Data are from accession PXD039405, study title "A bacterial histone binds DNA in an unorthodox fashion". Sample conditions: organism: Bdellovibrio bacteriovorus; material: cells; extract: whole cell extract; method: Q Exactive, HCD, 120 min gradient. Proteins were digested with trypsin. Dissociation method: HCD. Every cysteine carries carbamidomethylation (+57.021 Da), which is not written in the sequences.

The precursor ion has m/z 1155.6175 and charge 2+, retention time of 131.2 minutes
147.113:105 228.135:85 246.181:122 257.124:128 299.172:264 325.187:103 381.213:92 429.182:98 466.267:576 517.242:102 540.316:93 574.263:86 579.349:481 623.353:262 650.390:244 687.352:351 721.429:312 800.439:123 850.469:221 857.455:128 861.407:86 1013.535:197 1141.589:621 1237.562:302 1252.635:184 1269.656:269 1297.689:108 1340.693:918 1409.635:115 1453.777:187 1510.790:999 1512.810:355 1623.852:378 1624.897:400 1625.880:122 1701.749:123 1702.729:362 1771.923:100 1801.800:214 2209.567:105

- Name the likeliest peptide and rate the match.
  IGIGAQM(ox)IGIAQGAYEAALGYVK [high]

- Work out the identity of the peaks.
  147.113 (y1); 228.135 (internal GIG); 246.181 (y2); 257.124 (internal GAQ); 299.172 (internal GIGA); 466.267 (y4); 540.316 (b6); 579.349 (y5); 623.353 (b7-CH4SO); 650.390 (y6); 687.352 (b7); 721.429 (y7); 800.439 (b8); 850.469 (y8); 857.455 (b9); 1013.535 (y9); 1141.589 (y11); 1252.635 (y12-NH3); 1269.656 (y12); 1297.689 (b14); 1340.693 (y13); 1453.777 (y14); 1510.790 (y15); 1623.852 (y16)

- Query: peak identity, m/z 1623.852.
  The annotation at m/z 1623.852 is y16, which stands for the last 16 residues (IGIAQGAYEAALGYVK), charge 1+.

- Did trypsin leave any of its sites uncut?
  There are none.

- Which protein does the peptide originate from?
  Short/branched chain specific acyl-CoA dehydrogenase, mitochondrial (AZI85_09590, A0A150WE35, Bdellovibrio bacteriovorus), residues 252 to 274 (shared; other genes: 2).

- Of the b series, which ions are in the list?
  b6, b7, b8, b9 and b14.